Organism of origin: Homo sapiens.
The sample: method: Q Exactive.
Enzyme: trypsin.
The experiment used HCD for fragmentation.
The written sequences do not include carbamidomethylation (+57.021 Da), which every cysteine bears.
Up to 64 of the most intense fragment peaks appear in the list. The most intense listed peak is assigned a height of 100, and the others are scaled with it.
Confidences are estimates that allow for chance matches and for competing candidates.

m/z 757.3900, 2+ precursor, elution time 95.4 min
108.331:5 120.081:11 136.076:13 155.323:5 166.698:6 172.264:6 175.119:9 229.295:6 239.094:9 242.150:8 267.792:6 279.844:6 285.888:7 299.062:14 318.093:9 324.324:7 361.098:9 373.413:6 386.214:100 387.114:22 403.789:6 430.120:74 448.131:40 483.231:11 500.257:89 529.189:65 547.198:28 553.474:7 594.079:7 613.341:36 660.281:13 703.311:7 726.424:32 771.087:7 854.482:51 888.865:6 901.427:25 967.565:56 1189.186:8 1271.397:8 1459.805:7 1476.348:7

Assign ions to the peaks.
y1+ at 175.119 | internal IQ at 242.150 | internal DDS at 318.093 | b3+ at 361.098 | y3+ at 386.214 | b4-H2O+ at 430.120 | b4+ at 448.131 | y4-NH3+ at 483.231 | y4+ at 500.257 | b5-H2O+ at 529.189 | b5+ at 547.198 | y5+ at 613.341 | b6+ at 660.281 | y6+ at 726.424 | y7+ at 854.482 | b8+ at 901.427 | y8+ at 967.565

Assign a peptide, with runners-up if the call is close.
(+43.01)-SDDSVIQLLNPNR
Confidence: 0.90

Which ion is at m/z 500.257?
At m/z 500.257: y4+, corresponding to the last 4 residues (NPNR), charge 1+.

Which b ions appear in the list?
b3, b4, b5, b6 and b8.

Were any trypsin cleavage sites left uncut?
Zero.

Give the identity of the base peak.
m/z 386.214 is identified as y3+, representing the last 3 residues (PNR), charge 1+.